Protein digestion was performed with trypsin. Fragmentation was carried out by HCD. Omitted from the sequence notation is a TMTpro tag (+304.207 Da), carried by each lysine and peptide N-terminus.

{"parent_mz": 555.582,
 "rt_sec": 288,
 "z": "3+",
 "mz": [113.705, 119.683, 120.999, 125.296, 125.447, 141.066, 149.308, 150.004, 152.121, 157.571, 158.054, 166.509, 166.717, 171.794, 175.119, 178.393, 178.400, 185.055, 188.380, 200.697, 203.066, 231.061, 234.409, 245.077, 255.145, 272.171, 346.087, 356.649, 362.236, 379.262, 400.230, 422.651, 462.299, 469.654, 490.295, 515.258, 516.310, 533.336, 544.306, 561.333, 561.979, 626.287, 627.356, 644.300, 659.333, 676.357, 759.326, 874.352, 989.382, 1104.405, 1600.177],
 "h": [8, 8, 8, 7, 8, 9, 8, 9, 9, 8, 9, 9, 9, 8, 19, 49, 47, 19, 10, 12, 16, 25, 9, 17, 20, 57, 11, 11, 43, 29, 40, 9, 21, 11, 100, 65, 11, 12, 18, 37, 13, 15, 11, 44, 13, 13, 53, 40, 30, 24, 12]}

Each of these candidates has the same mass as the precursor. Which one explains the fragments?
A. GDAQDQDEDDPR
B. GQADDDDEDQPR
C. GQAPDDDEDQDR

The answer is GQADDDDEDQPR, option B.

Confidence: 99%
Marked peaks: 175.119 [y1] | 203.066 [int. DD-CO] | 231.061 [int. DD] | 245.077 [int. DE] | 255.145 [y2-NH3] | 272.171 [y2] | 346.087 [int. DDD] | 362.236 [b1] | 400.230 [y3] | 462.299 [a2] | 490.295 [b2] | 515.258 [y4] | 533.336 [a3] | 544.306 [b3-NH3] | 561.333 [b3] | 626.287 [y5-H2O] | 644.300 [y5] | 659.333 [b4-NH3] | 676.357 [b4] | 759.326 [y6] | 874.352 [y7] | 989.382 [y8] | 1104.405 [y9]